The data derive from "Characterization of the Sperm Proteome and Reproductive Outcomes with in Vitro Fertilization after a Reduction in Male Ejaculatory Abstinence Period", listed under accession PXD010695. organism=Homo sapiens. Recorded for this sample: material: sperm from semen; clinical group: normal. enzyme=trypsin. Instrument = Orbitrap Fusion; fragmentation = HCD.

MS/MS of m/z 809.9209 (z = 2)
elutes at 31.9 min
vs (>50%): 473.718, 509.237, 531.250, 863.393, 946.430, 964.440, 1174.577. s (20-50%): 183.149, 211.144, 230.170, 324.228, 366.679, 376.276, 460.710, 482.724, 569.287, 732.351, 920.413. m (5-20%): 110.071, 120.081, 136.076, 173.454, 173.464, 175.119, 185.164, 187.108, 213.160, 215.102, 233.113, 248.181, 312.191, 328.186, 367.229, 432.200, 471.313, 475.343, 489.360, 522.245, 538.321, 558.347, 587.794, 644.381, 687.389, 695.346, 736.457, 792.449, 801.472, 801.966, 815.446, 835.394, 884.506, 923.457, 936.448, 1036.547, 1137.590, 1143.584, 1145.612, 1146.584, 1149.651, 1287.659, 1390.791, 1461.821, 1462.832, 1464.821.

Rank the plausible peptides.
(tmt)-HSDYMTPLLVDV (confidence 99%)

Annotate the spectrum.
immonium H	110.071
immonium Y	136.076
internal PL-28	183.149
internal LV-28	185.164
internal PL	211.144
internal LV	213.160
y_2-18	215.102
whole tag	230.170
y_2	233.113
internal TPL	312.191
internal PLL	324.228
internal LVD	328.186
b_1	367.229
b_6-18^2	473.718
b_6^2	482.724
b_7-18^2	522.245
b_7^2	531.250
internal PLLVD	538.321
y_5	558.347
b_3	569.287
b_8^2	587.794
b_4	732.351
a_5	835.394
b_5	863.393
a_6	936.448
b_6-18	946.430
b_6	964.440
a_8	1146.584
b_8	1174.577
b_9	1287.659

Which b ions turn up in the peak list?
b1, b3, b4, b5, b6, b7, b8 and b9.

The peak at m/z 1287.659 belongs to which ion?
You are looking at b_9 at m/z 1287.659, which corresponds to the first 9 residues (HSDYMTPLL), charge 1+.